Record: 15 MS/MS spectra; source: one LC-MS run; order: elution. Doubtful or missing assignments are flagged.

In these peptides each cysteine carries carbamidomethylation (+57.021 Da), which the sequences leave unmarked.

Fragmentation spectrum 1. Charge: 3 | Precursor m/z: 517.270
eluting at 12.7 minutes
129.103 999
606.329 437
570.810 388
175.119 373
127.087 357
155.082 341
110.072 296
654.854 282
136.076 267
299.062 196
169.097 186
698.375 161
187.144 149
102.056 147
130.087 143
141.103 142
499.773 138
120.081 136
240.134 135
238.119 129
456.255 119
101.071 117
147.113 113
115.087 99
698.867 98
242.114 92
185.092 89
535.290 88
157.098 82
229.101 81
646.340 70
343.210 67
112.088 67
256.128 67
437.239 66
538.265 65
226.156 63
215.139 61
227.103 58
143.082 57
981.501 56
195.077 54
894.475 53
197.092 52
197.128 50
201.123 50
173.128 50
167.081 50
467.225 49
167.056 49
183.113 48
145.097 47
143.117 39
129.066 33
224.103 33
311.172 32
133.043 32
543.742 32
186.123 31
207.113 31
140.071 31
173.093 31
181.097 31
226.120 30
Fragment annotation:
  175.119 y1
  343.210 y6 2+
  456.255 y8 2+
  499.773 y9 2+
  535.290 y10 2+
  570.810 y11 2+
  606.329 y12 2+
  654.854 y13 2+
  698.375 y14 2+
  155.082 b2
  242.114 b3
  894.475 y8-NH3
  646.340 y13-NH3 2+
  224.103 b3-H2O
  127.087 a2
  238.119 internal-SPA-H2O
  240.134 internal-PAA
  256.128 internal-SPA
  311.172 internal-PAAA
  102.056 E immonium
  112.088 R-NH3 immonium
Best match: GPSPAAASPEGSPLRR (confidence 0.90)
Modifications: none; Monoisotopic mass: 1548.8009 Da; Intensity explained: 45%; Bonds covered: 9 of 15; Stretches of unproven order: G1-P2, P9-E10, G11-R15

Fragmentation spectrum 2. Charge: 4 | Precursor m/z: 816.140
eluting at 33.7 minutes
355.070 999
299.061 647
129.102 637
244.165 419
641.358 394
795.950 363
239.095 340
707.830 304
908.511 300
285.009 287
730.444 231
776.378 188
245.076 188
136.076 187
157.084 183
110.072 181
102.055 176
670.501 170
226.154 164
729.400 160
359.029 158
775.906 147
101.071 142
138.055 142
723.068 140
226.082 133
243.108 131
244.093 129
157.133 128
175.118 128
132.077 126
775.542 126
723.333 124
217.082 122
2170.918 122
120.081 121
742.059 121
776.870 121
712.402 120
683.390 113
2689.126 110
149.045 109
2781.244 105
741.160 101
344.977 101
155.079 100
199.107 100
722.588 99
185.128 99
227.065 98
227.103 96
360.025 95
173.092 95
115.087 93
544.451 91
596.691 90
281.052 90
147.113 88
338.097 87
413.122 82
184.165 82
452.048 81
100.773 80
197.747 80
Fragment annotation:
  147.113 y1
  244.165 y2
  641.358 y6
  712.402 y7
  908.511 y9
  683.390 y13 2+
  795.950 y15 2+
  185.128 b2
  129.102 y1-H2O
  226.154 y2-H2O
  157.133 a2
  101.071 Q immonium
  102.055 E immonium
Best match: LAN[Deamidated]QDEGPEDEEDEVPKKQNSPVAPTAQPK (confidence 0.45); else LANQ[Deamidated]DEGPEDEEDEVPKKQNSPVAPTAQPK (confidence 0.30); else LANQDEGPEDEEDEVPKKQNSPVAPTAQPK selected as M+1 (confidence 0.10)

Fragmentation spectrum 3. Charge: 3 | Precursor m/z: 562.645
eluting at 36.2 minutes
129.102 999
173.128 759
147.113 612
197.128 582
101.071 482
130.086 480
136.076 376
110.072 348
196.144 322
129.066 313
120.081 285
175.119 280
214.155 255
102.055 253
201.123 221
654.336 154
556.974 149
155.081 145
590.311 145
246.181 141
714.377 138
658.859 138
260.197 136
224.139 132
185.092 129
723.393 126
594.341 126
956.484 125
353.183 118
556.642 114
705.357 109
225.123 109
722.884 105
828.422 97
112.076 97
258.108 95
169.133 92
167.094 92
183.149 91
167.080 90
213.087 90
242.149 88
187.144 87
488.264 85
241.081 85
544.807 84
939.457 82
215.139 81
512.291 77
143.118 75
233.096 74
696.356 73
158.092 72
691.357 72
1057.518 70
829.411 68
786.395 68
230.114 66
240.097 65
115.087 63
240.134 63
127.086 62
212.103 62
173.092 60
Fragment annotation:
  147.113 y1
  260.197 y2
  691.357 y6
  488.264 y8 2+
  544.807 y9 2+
  594.341 y10 2+
  658.859 y11 2+
  722.884 y12 2+
  242.149 b2
  129.102 y1-H2O
  130.086 y1-NH3
  714.377 y12-NH3 2+
  224.139 b2-H2O
  225.123 b2-NH3
  353.183 b3-NH3
  590.311 b10-H2O 2+
  654.336 b11-H2O 2+
  705.357 b12-NH3 2+
  101.071 a1
  214.155 a2
  556.642 p-H2O 3+
  556.974 p-NH3 3+
  102.055 E immonium
Best match: QIQEVIRQSDQTIK (confidence 0.99)
Modifications: none; Monoisotopic mass: 1684.9108 Da; Intensity explained: 45%; Bonds covered: 8 of 13; Stretches of unproven order: Q1-I2, R7-Q8, S9-T12

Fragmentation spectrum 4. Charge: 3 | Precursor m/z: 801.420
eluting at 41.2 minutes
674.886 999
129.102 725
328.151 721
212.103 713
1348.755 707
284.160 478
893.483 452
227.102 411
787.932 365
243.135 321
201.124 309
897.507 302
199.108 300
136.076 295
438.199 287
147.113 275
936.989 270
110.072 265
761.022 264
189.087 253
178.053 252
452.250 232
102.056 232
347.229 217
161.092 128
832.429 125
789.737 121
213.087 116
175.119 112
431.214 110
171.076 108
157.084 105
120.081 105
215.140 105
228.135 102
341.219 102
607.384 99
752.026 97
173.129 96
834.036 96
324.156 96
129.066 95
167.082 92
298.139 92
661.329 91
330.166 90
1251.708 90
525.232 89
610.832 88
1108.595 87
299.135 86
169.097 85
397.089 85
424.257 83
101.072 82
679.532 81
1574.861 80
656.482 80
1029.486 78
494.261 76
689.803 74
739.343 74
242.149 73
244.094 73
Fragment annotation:
  147.113 y1
  897.507 y8
  1251.708 y11
  1348.755 y12
  674.886 y12 2+
  1574.861 y14
  787.932 y14 2+
  893.483 y16 2+
  936.989 y17 2+
  189.087 b2
  431.214 b4
  129.102 y1-H2O
  201.124 y2-NH3
  330.166 y3-NH3
  171.076 b2-H2O
  284.160 b3-H2O
  161.092 a2
  298.139 internal-PEA
  299.135 internal-SPN
  324.156 internal-PEP
  328.151 internal-TPE
  438.199 internal-PNPE
  452.250 internal-PPEK
  102.056 E immonium
Best match: TSLEVSPNPEPPEKPVRTPEAK (confidence 0.90)
Modifications: none; Monoisotopic mass: 2401.2489 Da; Intensity explained: 56%; Bonds covered: 9 of 21; Stretches of unproven order: T1-S2, L3-E4, P7-N8, P9-E10, P12-K14, P15-A21

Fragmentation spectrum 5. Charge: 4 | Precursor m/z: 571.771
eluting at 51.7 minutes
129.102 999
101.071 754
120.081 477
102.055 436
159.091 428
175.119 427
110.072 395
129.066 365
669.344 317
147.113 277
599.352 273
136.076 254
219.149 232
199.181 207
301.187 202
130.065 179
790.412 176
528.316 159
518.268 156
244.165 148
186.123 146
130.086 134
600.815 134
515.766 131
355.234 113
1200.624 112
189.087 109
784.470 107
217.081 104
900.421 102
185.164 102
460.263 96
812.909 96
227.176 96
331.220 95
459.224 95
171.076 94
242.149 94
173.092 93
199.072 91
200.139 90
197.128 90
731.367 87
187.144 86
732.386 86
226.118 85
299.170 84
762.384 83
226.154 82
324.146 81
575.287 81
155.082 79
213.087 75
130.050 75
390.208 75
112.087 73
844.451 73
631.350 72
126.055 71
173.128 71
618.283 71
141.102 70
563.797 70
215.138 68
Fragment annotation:
  147.113 y1
  244.165 y2
  301.187 y3
  528.316 y6
  599.352 y7
  784.470 y9
  1200.624 y13
  600.815 y13 2+
  669.344 y14 2+
  762.384 y15 2+
  812.909 y16 2+
  129.066 b2
  129.102 y1-H2O
  130.086 y1-NH3
  226.154 y2-H2O
  563.797 y12-NH3 2+
  101.071 a2
  299.170 internal-AGAV
  102.055 E immonium
  110.072 H immonium
  159.091 W immonium
Best match: GAESEWTWHGETEGKAGAVGPK (confidence 0.99)
Modifications: none; Monoisotopic mass: 2283.0556 Da; Intensity explained: 52%; Bonds covered: 11 of 21; Stretches of unproven order: G1-A2, E3-W6, G10-E13, G14-K15, G17-V19

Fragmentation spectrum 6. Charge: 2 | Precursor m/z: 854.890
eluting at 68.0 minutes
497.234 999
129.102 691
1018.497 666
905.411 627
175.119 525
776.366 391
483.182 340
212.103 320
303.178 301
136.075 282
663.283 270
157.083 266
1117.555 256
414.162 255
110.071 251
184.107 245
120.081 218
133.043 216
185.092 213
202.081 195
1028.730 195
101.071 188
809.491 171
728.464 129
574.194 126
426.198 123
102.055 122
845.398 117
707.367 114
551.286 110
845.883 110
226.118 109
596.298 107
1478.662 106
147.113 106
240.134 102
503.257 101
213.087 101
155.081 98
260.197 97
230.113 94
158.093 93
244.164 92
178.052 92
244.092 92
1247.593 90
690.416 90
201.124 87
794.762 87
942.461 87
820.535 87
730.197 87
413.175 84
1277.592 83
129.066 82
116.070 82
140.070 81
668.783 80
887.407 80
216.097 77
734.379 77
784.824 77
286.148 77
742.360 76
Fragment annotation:
  175.119 y1
  303.178 y2
  503.257 y4
  663.283 y5
  776.366 y6
  905.411 y7
  1018.497 y8
  1117.555 y9
  1277.592 y10
  1478.662 y12
  230.113 b2
  158.093 y1-NH3
  286.148 y2-NH3
  887.407 y7-H2O
  212.103 b2-H2O
  213.087 b2-NH3
  413.175 b4-H2O
  414.162 b4-NH3
  574.194 b5-NH3
  101.071 a1
  845.398 p-H2O 2+
  845.883 p-NH3 2+
  202.081 internal-SN
  102.055 E immonium
  133.043 C(cam) immonium
Best match: QTSNCVLEICAEQR selected as M+1 (confidence 0.90)
Modifications: only the fixed ones; Monoisotopic mass: 1706.7716 Da; Intensity explained: 46%; Bonds covered: 10 of 13; Stretches of unproven order: Q1-T2, S3-N4, A11-E12

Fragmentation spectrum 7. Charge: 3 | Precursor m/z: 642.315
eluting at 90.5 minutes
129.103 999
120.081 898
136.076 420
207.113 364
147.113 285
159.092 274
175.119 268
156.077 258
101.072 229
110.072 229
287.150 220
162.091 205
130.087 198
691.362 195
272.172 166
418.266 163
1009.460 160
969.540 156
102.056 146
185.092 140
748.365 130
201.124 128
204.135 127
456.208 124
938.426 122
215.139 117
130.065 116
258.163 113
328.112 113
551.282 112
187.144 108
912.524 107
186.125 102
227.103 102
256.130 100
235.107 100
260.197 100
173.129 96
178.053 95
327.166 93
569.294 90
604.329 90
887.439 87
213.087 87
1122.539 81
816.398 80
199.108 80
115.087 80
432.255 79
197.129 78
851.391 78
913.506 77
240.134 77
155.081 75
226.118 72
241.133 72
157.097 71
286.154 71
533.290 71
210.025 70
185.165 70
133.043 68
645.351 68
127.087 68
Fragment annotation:
  147.113 y1
  260.197 y2
  418.266 y4
  533.290 y5
  604.329 y6
  691.362 y7
  851.391 y8
  938.426 y9
  1009.460 y10
  1122.539 y11
  235.107 b2
  129.103 y1-H2O
  130.087 y1-NH3
  201.124 y4-NH3 2+
  207.113 a2
  328.112 internal-PDD
  456.208 internal-PDDK
  569.294 internal-PDDKL
  120.081 F immonium
  133.043 C(cam) immonium
Best match: FSPDDKLLASCSADGTLK (confidence 0.99)
Modifications: only the fixed ones; Monoisotopic mass: 1923.9248 Da; Intensity explained: 44%; Bonds covered: 11 of 17; Stretches of unproven order: F1-S2, P3-L7, G15-T16

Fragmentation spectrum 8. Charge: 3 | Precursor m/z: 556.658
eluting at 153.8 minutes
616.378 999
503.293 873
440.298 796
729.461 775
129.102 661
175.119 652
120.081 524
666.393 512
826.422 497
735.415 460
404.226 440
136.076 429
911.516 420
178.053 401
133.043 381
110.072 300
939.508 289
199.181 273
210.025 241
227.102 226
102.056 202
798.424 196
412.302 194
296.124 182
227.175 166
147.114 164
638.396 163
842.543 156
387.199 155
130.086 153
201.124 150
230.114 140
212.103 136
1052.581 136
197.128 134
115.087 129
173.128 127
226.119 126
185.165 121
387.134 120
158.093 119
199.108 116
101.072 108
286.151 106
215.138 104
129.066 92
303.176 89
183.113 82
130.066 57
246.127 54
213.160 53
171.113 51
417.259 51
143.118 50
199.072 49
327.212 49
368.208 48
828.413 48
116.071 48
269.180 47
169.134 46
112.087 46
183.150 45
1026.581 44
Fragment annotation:
  175.119 y1
  303.176 y2
  404.226 y3
  503.293 y4
  616.378 y5
  729.461 y6
  842.543 y7
  327.212 b3
  440.298 b4
  269.180 b5 2+
  666.393 b6
  826.422 b7
  939.508 b8
  1052.581 b9
  158.093 y1-NH3
  286.151 y2-NH3
  387.199 y3-NH3
  412.302 a4
  638.396 a6
  798.424 a7
  911.516 a8
  143.118 internal-LG-CO
  171.113 internal-LG
  173.128 internal-VT-CO
  183.113 internal-VT-H2O
  185.165 internal-LV-CO
  199.108 internal-PE-CO
  199.181 internal-IL-CO
  201.124 internal-VT
  212.103 internal-TQ-H2O
  213.160 internal-LV
  227.102 internal-PE
  227.175 internal-IL
  230.114 internal-TQ
  387.134 internal-PEC
  101.072 Q immonium
  102.056 E immonium
  112.087 R-NH3 immonium
  133.043 C(cam) immonium
Best match: RLGIPECILLVTQR (confidence 0.99)
Modifications: only the fixed ones; Monoisotopic mass: 1666.9552 Da; Intensity explained: 69%; Bonds covered: 11 of 13; Stretches of unproven order: R1-G3

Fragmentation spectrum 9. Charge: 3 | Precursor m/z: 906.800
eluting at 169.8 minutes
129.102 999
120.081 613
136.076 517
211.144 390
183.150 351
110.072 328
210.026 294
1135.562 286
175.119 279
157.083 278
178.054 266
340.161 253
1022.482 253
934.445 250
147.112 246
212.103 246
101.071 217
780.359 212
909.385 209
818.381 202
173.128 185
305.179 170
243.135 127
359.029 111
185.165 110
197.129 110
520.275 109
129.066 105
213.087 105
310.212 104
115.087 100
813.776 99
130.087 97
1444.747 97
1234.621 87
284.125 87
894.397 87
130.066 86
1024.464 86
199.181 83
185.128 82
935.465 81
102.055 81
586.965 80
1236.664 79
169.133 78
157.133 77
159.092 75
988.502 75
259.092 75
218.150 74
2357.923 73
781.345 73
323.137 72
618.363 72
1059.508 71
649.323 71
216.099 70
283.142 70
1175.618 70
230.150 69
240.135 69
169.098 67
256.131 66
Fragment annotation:
  147.112 y1
  218.150 y2
  305.179 y3
  520.275 y6
  649.323 y7
  780.359 y8
  909.385 y9
  1022.482 y10
  1135.562 y11
  1234.621 y12
  1444.747 y14
  230.150 b2
  618.363 b5
  934.445 b8
  129.102 y1-H2O
  130.087 y1-NH3
  216.099 internal-SGA
  310.212 internal-PLV
  340.161 internal-PNQ
  101.071 Q immonium
  102.055 E immonium
  120.081 F immonium
Best match: TKQFIDSNPNQPLVILEMESGASAK selected as M+1 (confidence 0.90)
Modifications: none; Monoisotopic mass: 2716.3742 Da; Intensity explained: 44%; Bonds covered: 14 of 24; Stretches of unproven order: T1-K2, Q3-I5, D6-N8, P9-Q11, P12-L13, S20-A22

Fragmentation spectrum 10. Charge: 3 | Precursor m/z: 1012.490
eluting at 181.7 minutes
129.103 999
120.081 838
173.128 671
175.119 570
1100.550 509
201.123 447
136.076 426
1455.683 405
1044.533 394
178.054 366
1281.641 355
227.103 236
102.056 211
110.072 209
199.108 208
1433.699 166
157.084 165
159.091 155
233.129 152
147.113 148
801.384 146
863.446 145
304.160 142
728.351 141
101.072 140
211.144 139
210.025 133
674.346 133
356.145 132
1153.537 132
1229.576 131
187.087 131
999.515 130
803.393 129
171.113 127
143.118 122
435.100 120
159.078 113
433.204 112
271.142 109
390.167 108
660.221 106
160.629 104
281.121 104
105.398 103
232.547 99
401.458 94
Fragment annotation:
  175.119 y1
  304.160 y2
  433.204 y3
  674.346 y5
  803.393 y6
  1100.550 y9
  1455.683 y12
  728.351 y12 2+
  1153.537 y19 2+
  201.123 b2
  1044.533 b10
  1433.699 b13
  173.128 a2
  159.078 internal-SA
  199.108 internal-PE-CO
  211.144 internal-PI
  227.103 internal-PE
  356.145 internal-PEE
  390.167 internal-PYE
  101.072 Q immonium
  102.056 E immonium
  120.081 F immonium
  136.076 Y immonium
Best match: SLAESELRSAPYEFPEESPIEQLEER (confidence 0.90)
Modifications: none; Monoisotopic mass: 3034.4407 Da; Intensity explained: 59%; Bonds covered: 11 of 25; Stretches of unproven order: S1-L2, A3-L7, R8-A10, P11-E13, P15-E17, S18-I20, Q22-L23

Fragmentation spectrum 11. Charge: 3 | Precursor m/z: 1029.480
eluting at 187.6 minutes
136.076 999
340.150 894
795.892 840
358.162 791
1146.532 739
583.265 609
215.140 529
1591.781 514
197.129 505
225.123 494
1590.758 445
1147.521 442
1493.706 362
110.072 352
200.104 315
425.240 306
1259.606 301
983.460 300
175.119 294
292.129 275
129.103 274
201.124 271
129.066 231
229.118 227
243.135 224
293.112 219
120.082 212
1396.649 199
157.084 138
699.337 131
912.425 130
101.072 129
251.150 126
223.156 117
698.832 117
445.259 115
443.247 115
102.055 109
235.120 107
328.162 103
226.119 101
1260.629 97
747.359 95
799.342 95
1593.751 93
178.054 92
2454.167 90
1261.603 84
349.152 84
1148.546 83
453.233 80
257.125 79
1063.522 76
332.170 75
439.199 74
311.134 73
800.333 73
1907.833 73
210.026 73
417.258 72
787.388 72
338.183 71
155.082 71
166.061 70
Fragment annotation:
  175.119 y1
  338.183 y2
  583.265 y4
  799.342 y6
  912.425 y7
  983.460 y8
  1146.532 y9
  1259.606 y10
  1396.649 y11
  698.832 y11 2+
  1493.706 y12
  747.359 y12 2+
  1590.758 y13
  795.892 y13 2+
  243.135 b2
  358.162 b3
  787.388 y13-NH3 2+
  225.123 b2-H2O
  340.150 b3-H2O
  453.233 b4-H2O
  102.055 a1
  215.140 a2
  129.066 internal-GA
  200.104 internal-AQ
  201.124 internal-ID-CO
  223.156 internal-HI-CO
  229.118 internal-ID
  235.120 internal-PH
  251.150 internal-HI
  257.125 internal-QGA
  292.129 internal-YQ
  293.112 internal-YE
  328.162 internal-QGAA
  332.170 internal-PPH
  349.152 internal-YQG
  445.259 internal-PPHI
  101.072 Q immonium
  110.072 H immonium
  136.076 Y immonium
  699.337 y11 2+ M+1
Best match: EIDLYQGAAQYEN[Deamidated]PPHIYALTDNMYR (confidence 0.30); else EIDLYQ[Deamidated]GAAQYENPPHIYALTDNMYR (confidence 0.30); else EIDLYQGAAQ[Deamidated]YENPPHIYALTDNMYR (confidence 0.25); else EIDLYQGAAQYENPPHIYALTDNMYR selected as M+1 (confidence 0.10)

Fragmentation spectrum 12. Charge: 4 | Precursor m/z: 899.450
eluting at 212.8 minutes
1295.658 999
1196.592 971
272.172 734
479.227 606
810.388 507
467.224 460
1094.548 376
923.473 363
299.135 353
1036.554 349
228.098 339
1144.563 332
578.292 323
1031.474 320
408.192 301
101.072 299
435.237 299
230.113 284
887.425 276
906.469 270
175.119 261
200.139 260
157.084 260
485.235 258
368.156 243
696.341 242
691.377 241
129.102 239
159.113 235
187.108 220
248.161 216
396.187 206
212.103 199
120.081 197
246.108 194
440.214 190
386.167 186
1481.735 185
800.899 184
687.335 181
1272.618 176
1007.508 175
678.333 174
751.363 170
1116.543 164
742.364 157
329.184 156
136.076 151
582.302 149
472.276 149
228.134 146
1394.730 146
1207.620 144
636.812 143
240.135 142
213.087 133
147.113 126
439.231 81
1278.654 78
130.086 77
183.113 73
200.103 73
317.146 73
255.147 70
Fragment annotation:
  147.113 y1
  248.161 y2
  408.192 y3
  479.227 y4
  578.292 y5
  691.377 y6
  906.469 y8
  1007.508 y9
  1094.548 y10
  1207.620 y11
  187.108 b2
  887.425 b8
  1031.474 b10
  1144.563 b11
  1272.618 b12
  636.812 b12 2+
  687.335 b13 2+
  751.363 b14 2+
  800.899 b15 2+
  129.102 y1-H2O
  130.086 y1-NH3
  240.135 b3-H2O
  678.333 b13-H2O 2+
  742.364 b14-H2O 2+
  159.113 a2
  299.135 internal-TSQ-H2O
  317.146 internal-TSQ
  329.184 internal-TQV
  101.072 Q immonium
Best match: SVAQRTEDSGLQTQVIAAATQ[Deamidated]CALSTSQLVACTK (confidence 0.50); else SVAQRTEDSGLQTQVIAAATQCALSTSQLVACTK selected as M+1 (confidence 0.45)

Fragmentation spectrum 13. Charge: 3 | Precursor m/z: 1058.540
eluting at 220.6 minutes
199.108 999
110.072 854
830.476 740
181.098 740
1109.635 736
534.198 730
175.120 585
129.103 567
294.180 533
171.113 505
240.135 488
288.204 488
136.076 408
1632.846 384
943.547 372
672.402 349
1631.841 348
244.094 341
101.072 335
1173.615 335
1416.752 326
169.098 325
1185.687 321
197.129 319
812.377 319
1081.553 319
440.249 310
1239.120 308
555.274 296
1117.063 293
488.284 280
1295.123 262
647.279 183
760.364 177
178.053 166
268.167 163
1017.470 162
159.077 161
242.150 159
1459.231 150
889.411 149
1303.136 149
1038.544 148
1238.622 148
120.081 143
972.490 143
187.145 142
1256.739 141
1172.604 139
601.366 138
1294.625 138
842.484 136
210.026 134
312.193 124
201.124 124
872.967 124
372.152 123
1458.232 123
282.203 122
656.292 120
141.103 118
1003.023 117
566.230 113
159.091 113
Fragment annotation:
  175.120 y1
  288.204 y2
  488.284 y4
  601.366 y5
  672.402 y6
  830.476 y8
  943.547 y9
  1185.687 y11
  1256.739 y12
  1416.752 y13
  1631.841 y15
  872.967 y16 2+
  1081.553 y20 2+
  1117.063 y21 2+
  1238.622 y23 2+
  1458.232 y27 2+
  972.490 y27 3+
  159.077 b2
  1172.604 y22-NH3 2+
  240.135 b3-H2O
  294.180 internal-PTI-H2O
  312.193 internal-PTI
  372.152 internal-QDQ
  440.249 internal-PTIQ
  555.274 internal-PTIQD
  101.072 Q immonium
  1239.120 y23 2+ M+1
  1632.846 y15 M+1
Best match: ASVPTIQDQASAMQLSQCAKNLGTALAELR selected as M+1 (confidence 0.65); else ASVPTIQ[Deamidated]DQASAMQLSQCAKNLGTALAELR (confidence 0.15); else ASVPTIQDQ[Deamidated]ASAMQLSQCAKNLGTALAELR (confidence 0.05)

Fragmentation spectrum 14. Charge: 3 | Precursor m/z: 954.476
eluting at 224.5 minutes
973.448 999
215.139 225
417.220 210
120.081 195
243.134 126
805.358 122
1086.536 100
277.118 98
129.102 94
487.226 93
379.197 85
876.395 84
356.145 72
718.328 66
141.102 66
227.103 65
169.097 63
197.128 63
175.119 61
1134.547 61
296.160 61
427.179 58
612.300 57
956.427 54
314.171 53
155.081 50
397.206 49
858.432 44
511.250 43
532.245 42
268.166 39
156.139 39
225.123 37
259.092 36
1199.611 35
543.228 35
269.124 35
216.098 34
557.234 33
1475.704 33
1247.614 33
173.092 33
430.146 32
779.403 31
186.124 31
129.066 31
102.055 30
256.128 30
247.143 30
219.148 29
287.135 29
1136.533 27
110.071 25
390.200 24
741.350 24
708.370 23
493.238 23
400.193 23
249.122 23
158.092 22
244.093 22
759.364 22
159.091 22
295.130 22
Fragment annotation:
  175.119 y1
  417.220 y3
  532.245 y4
  718.328 y5
  805.358 y6
  876.395 y7
  973.448 y8
  487.226 y8 2+
  1086.536 y9
  1199.611 y10
  243.134 b2
  314.171 b3
  158.092 y1-NH3
  400.193 y3-NH3
  956.427 y8-NH3
  225.123 b2-H2O
  296.160 b3-H2O
  397.206 b4-H2O
  511.250 b5-H2O
  102.055 a1
  215.139 a2
  129.066 internal-AG
  141.102 internal-PA-CO
  155.081 internal-AT-H2O
  169.097 internal-PA
  173.092 internal-AT
  186.124 internal-GK
  216.098 internal-TN
  219.148 internal-FV-CO
  227.103 internal-PE
  244.093 internal-DQ
  247.143 internal-FV
  249.122 internal-FE-CO
  256.128 internal-PAS
  259.092 internal-EE
  269.124 internal-ATN-H2O
  277.118 internal-FE
  287.135 internal-ATN
  356.145 internal-PEE
  390.200 internal-FEI
  427.179 internal-PEEA
  557.234 internal-PASWD
  612.300 internal-PEEAGK
  120.081 F immonium
  159.091 W immonium
Best match: EIATNPEEAGKFVFEIIPASWDQNR (confidence 0.99)
Modifications: none; Monoisotopic mass: 2860.4032 Da; Intensity explained: 83%; Bonds covered: 11 of 24; Stretches of unproven order: E1-I2, T4-E15, Q23-N24

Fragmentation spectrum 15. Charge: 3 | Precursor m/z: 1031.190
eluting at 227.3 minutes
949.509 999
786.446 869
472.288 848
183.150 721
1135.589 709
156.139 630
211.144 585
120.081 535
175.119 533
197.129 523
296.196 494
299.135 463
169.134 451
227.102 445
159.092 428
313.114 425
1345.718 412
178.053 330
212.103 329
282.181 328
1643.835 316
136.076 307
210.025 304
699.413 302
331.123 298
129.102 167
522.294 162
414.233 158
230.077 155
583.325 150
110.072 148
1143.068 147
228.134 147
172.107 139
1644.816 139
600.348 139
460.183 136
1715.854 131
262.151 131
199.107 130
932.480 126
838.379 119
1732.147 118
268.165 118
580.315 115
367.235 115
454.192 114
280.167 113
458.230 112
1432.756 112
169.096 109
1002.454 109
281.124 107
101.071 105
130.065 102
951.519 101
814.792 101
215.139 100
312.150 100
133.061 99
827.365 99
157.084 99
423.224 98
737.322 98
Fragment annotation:
  175.119 y1
  262.151 y2
  472.288 y4
  600.348 y5
  699.413 y6
  786.446 y7
  949.509 y8
  1135.589 y9
  1345.718 y11
  1432.756 y12
  1643.835 y14
  230.077 b2
  331.123 b3
  228.134 y4-NH3 2+
  583.325 y5-NH3
  932.480 y8-NH3
  313.114 b3-H2O
  460.183 b4-H2O
  737.322 b6-NH3
  169.096 internal-AP
  169.134 internal-PV-CO
  183.150 internal-PI-CO
  197.129 internal-PV
  199.107 internal-TP
  211.144 internal-PI
  212.103 internal-PN
  215.139 internal-LT
  227.102 internal-PE
  268.165 internal-VAP
  281.124 internal-PNS-H2O
  296.196 internal-PVV
  299.135 internal-PNS
  367.235 internal-PVVA
  423.224 internal-PEPV
  522.294 internal-PEPVV
  101.071 Q immonium
  120.081 F immonium
  136.076 Y immonium
  159.092 W immonium
Best match: NDTFYLTPEPVVAPNSPIWYSVQPISR selected as M+1 (confidence 0.70); else NDTFYLTPEPVVAPN[Deamidated]SPIWYSVQPISR (confidence 0.20)

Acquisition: Material from Homo sapiens was analysed. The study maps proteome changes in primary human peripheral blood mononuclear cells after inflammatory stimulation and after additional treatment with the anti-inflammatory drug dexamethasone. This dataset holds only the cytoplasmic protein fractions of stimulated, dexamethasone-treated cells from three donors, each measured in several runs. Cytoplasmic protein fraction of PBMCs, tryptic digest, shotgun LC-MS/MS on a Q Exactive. Conditions of this sample: material: peripheral blood mononuclear cells; treatment: inflammatory stimulation plus dexamethasone; extract: cytoplasmic proteins. The protease used was trypsin. Dissociation method: HCD.